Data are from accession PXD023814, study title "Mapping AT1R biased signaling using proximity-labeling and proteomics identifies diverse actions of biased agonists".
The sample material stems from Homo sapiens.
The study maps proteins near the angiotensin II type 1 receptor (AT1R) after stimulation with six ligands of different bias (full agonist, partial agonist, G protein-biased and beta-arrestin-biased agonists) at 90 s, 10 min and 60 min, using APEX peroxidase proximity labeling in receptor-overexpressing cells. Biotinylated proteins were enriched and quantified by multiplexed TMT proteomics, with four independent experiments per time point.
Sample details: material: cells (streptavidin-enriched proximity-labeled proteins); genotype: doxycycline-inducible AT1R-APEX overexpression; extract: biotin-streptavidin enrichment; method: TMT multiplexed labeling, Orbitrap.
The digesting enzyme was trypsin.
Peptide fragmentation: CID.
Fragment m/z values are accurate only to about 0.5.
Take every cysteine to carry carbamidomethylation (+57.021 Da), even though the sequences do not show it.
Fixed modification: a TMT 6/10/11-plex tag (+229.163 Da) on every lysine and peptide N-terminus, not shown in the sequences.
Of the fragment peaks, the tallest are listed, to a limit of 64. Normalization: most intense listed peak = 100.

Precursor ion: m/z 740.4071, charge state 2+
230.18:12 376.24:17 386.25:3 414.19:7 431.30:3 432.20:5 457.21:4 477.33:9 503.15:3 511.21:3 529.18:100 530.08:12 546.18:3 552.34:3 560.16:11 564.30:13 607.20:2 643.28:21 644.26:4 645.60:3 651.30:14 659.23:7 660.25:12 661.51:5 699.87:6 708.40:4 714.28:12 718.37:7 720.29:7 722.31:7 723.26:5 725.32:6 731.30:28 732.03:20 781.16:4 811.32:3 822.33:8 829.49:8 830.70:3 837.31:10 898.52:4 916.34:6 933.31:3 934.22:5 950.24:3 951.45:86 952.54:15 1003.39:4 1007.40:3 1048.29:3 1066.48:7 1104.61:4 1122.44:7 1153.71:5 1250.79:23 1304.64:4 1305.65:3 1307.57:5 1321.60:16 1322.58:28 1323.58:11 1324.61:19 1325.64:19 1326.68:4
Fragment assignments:
- 376.24: y1 +K
- 477.33: y2 +T
- 564.30: y3 +S
- 651.30: y4 +S
- 837.31: y6 +VS
- 951.45: y7 +N
- 1066.48: y8 +D
- 414.19: b2 +PS
- 529.18: b3 +D
- 643.28: b4 +N
- 829.49: b6 +VS
- 916.34: b7 +S
- 1003.39: b8 +S
- 1104.61: b9 +T
- 720.29: y5-H2O
- 511.21: b3-H2O
- 725.32: b5-NH3
- 811.32: b6-H2O
- 898.52: b7-H2O
- 386.25: a2
- 731.30: precursor-H2O^2
- 530.08: b3 M+1
- 644.26: b4 M+1
- 952.54: y7 M+1
Best candidate: PSDNVSSSTK
Match probability: 0.99
Calculated mass: 1478.7982 Da
Precursor mass error: +1.0 ppm
Explained intensity: 56%
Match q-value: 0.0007
Species: Homo sapiens
Precursor neutral mass: 1478.800 Da
Residues whose order the peaks leave open: P1-S2, V5-S6